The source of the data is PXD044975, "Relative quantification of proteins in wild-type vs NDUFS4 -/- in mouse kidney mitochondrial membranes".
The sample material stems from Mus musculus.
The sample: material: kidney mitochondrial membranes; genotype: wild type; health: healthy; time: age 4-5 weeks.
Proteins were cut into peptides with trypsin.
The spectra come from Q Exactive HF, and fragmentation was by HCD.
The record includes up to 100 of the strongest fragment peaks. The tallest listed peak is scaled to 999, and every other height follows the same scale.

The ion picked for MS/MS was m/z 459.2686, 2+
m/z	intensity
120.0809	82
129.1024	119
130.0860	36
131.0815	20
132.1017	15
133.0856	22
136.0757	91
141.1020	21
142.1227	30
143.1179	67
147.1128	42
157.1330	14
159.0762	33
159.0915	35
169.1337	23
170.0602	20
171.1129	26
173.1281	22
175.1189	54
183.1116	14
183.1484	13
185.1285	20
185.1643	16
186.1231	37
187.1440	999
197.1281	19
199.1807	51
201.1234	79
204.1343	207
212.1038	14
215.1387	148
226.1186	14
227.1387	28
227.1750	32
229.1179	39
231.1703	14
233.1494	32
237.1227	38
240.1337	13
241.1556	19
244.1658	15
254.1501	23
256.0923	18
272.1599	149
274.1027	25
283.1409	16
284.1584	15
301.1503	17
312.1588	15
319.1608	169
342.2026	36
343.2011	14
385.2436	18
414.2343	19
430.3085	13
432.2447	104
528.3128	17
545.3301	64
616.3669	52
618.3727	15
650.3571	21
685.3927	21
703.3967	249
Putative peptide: TLSALLDGK
Confidence in the match: possible, 50%
Competing matches: TLSALIDGK, possible, 50%
Assignments for the first candidate:
mz,ion
147.1128,y1 +K
204.1343,y2 +G
319.1608,y3 +D
432.2447,y4 +L
545.3301,y5 +L
616.3669,y6 +A
703.3967,y7 +S
215.1387,b2 +TL
129.1024,y1-H2O
130.0860,y1-NH3
186.1231,y2-H2O
301.1503,y3-H2O
414.2343,y4-H2O
685.3927,y7-H2O
343.2011,y7-H2O(2+)
197.1281,b2-H2O
284.1584,b3-H2O
187.1440,a2
131.0815,int(SA-CO)
157.1330,int(AL-CO)
159.0762,int(SA)
173.1281,int(LS-CO)
183.1116,int(LS-H2O)
185.1285,int(AL)
199.1807,int(LL-CO)
201.1234,int(LS)
227.1750,int(LL)
229.1179,int(LD)
254.1501,int(LSA-H2O)
272.1599,int(LSA)
342.2026,int(LLD)
385.2436,int(LSAL)